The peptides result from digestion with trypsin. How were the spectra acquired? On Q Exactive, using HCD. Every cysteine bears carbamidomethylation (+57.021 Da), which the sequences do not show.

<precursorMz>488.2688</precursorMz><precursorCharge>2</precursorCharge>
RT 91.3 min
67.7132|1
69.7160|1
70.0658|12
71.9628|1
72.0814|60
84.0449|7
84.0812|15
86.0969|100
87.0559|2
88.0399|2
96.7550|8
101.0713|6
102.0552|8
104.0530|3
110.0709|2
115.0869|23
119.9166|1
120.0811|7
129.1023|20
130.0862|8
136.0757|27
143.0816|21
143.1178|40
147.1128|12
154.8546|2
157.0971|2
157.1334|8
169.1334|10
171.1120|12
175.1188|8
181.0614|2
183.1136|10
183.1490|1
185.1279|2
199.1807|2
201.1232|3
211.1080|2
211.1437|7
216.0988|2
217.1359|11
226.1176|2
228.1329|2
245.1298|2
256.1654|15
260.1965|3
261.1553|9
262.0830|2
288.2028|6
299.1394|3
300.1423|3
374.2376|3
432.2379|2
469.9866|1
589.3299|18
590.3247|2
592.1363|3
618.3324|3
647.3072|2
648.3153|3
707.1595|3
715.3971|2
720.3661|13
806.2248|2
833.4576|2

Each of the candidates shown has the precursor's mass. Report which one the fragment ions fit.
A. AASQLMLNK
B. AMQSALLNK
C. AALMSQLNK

C; AALMSQLNK.

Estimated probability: 99%
Peaks accounted for: 84.0449 -> Q-NH3 immonium, 84.0812 -> K-NH3 immonium, 86.0969 -> L/I immonium, 87.0559 -> N immonium, 101.0713 -> Q immonium, 104.0530 -> M immonium, 115.0869 -> a2, 129.1023 -> y1-H2O, 130.0862 -> y1-NH3, 143.0816 -> b2, 147.1128 -> y1, 256.1654 -> b3, 261.1553 -> y2, 374.2376 -> y3, 589.3299 -> y5, 720.3661 -> y6, 833.4576 -> y7